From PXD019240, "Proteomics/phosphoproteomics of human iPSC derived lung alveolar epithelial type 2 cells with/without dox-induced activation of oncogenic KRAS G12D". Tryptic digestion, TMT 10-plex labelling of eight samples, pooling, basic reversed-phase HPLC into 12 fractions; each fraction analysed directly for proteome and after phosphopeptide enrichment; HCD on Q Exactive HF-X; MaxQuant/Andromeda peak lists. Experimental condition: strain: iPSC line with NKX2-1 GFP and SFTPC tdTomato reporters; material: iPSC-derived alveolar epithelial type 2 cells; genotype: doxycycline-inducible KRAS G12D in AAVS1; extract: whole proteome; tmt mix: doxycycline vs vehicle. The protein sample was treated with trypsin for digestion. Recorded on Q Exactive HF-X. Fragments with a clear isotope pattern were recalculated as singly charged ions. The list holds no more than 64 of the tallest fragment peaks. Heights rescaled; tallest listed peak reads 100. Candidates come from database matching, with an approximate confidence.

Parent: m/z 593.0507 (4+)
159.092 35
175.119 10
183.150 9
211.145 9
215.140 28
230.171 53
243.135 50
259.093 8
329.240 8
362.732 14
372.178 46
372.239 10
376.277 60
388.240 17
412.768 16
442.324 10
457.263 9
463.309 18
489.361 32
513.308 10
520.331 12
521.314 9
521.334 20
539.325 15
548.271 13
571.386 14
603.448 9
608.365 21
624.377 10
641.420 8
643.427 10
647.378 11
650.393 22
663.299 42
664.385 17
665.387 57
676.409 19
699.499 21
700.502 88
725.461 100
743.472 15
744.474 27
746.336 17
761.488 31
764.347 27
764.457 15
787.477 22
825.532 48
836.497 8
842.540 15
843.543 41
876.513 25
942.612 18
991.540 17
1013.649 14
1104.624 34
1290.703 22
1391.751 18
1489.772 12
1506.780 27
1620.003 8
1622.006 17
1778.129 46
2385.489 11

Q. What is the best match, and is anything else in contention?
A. (tmt)-SAC(cam)DTVDTWLDDTAK(tmt)GR 99%

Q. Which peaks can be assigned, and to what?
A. 159.092 W immonium, 175.119 y_1, 230.171 intact tag, 372.239 y_5-H2O(2+), 388.240 b_2, 548.271 b_3, 571.386 y_3-H2O, 663.299 b_4, 743.472 y_5-H2O, 746.336 b_5-H2O, 761.488 y_5, 764.347 b_5, 876.513 y_6, 991.540 y_7, 1104.624 y_8, 1290.703 y_9, 1391.751 y_10, 1506.780 y_11

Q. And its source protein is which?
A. Cytoplasmic dynein 1 heavy chain 1 (DYNC1H1, Q14204), residues 4214 to 4230.

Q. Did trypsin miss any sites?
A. 1 found, after K15.

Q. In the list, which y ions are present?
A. y1, y5, y6, y7, y8, y9, y10 and y11.

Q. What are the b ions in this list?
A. b2, b3, b4 and b5.